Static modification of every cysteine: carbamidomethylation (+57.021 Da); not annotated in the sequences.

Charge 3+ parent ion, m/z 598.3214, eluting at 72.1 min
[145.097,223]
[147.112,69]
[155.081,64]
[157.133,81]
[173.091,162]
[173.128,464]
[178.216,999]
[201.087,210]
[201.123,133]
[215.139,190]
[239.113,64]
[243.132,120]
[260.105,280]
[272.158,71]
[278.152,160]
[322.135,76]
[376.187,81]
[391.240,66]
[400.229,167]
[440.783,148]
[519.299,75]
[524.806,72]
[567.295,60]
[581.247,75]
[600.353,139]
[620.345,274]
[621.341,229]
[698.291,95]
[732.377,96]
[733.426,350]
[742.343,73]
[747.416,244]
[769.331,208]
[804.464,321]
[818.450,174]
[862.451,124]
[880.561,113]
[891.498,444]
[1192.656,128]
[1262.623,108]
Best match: ATEGK(+114.04)TSLSALTQLMK
Probability correct: 0.99
Molecular formula: C75H133N21O27S; Monoisotopic mass: 1791.9400 Da; Precursor error: +1.3 ppm; Matched intensity: 33%; Bonds covered: 10 of 15; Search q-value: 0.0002; Protein: Syntaxin-binding protein 3 (STXBP3, O00186); Protein positions: 317-332; Organism: Homo sapiens; Residues the ladder does not order: A1-T2, E3-K5, T6-L8
Explained peaks: 145.097 -> a(2); 147.112 -> y(1); 155.081 -> b(2)-H2O; 173.091 -> b(2); 272.158 -> int(LSA); 278.152 -> y(2); 391.240 -> y(3); 519.299 -> y(4); 620.345 -> y(5); 733.426 -> y(6); 804.464 -> y(7); 891.498 -> y(8); 1192.656 -> y(11)

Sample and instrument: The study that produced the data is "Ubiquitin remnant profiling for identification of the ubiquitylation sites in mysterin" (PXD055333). Derived from Homo sapiens. Digestion protease: trypsin. Run on Orbitrap Fusion Lumos, fragmented with HCD.